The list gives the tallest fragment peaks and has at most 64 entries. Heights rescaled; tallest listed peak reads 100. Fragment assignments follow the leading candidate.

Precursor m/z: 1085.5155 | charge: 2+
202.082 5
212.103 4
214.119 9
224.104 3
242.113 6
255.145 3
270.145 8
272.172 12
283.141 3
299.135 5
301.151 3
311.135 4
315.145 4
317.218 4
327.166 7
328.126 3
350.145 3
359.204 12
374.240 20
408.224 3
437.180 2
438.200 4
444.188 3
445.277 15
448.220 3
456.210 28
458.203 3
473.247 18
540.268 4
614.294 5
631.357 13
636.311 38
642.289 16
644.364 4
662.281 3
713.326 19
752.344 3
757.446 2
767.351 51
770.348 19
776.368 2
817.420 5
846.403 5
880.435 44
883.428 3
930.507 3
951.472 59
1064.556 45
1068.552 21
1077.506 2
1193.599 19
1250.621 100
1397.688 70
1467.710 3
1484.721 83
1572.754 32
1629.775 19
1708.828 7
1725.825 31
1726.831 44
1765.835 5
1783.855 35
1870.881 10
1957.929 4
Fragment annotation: 272.172 (y2+); 359.204 (y3+); 473.247 (y4+); 636.311 (y5+); 767.351 (y6+); 880.435 (y7+); 951.472 (y8+); 1064.556 (y9+); 1193.599 (y10+); 1250.621 (y11+); 1397.688 (y12+); 1484.721 (y13+); 1725.825 (y16+); 214.119 (b2+); 301.151 (b3+); 255.145 (y2-NH3+); 1765.835 (y17-NH3+); 283.141 (b3-H2O+); 202.082 (int. NS); 212.103 (int. GPG); 224.104 (int. SGP-H2O); 242.113 (int. SGP); 299.135 (int. NSP); 1726.831 (y16+ isotope)
Suggested sequence: VNSSGPGSSFGELALMYNSPR (prob. 0.99)
Chemical formula: C93H144N26O32S | Calculated monoisotopic mass: 2169.0161 Da | Matched intensity: 65% | Backbone bonds with an ion: 15 of 20 | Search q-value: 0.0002 | Source protein: cAMP-dependent protein kinase regulatory subunit (BCY1, P07278) | Location: 238-258 | Species: Saccharomyces cerevisiae | Neutral mass: 2169.016 Da | Order not shown by the fragments: V1-N2, S4-G5, P6-S8, P20-R21

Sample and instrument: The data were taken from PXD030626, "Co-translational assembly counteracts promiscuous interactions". Species sampled: Saccharomyces cerevisiae. Recorded for this sample: material: affinity pull-down eluate. The proteins had been digested by trypsin. These spectra were measured on Orbitrap Fusion Lumos. Fragments with a clear isotope pattern were recalculated as singly charged ions.